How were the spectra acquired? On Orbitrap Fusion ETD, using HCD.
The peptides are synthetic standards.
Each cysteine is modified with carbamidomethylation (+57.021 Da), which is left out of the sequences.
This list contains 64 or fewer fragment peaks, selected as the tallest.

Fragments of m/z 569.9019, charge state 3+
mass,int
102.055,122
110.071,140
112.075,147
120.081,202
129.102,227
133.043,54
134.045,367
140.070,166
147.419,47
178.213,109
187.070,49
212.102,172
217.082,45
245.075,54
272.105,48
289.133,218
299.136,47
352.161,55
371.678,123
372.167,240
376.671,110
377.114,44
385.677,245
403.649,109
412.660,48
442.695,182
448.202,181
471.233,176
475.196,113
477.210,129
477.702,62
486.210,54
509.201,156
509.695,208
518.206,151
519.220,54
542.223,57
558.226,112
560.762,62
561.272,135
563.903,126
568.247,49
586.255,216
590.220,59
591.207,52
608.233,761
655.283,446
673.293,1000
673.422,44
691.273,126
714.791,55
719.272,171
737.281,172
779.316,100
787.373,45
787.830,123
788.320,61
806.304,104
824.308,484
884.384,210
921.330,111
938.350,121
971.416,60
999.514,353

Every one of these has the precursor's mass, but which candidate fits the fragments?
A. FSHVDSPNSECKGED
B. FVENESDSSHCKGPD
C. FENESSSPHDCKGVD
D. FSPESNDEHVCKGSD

A - FSHVDSPNSECKGED. Ion matches (b and y): 18 for A, 2 for B, 2 for C and 3 for D.

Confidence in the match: 0.99
Peak identities: [(102.06, "E immonium"), (110.07, "H immonium"), (120.08, "F immonium"), (133.04, "C(cam) immonium"), (134.05, "y1"), (187.07, "GE internal"), (212.10, "PN internal"), (217.08, "SE internal"), (245.08, "y2-H2O"), (289.13, "CK internal"), (299.14, "SPN internal"), (352.16, "HVD internal"), (372.17, "b3"), (376.67, "b7-H2O²⁺"), (377.11, "SEC internal"), (385.68, "b7²⁺"), (403.65, "y7-H2O²⁺"), (412.66, "y7²⁺"), (442.70, "b8²⁺"), (448.20, "y4"), (471.23, "b4"), (475.20, "ECKG internal"), (477.21, "b9-H2O²⁺"), (477.70, "b9-NH3²⁺"), (486.21, "b9²⁺"), (509.20, "y9-H2O²⁺"), (509.70, "y9-NH3²⁺"), (518.21, "y9²⁺"), (542.22, "b10-NH3²⁺"), (563.90, "precursor-H2O³⁺"), (568.25, "b5-H2O"), (586.26, "b5"), (590.22, "y5-H2O"), (591.21, "y5-NH3"), (608.23, "y5"), (655.28, "b6-H2O"), (673.29, "b6"), (714.79, "b13-NH3²⁺"), (719.27, "y6-H2O"), (737.28, "y6"), (779.32, "b14-NH3²⁺"), (787.83, "b14²⁺"), (788.32, "b14²⁺+i"), (806.30, "y7-H2O"), (824.31, "y7"), (884.38, "b8"), (921.33, "y8-NH3"), (938.35, "y8"), (971.42, "b9")]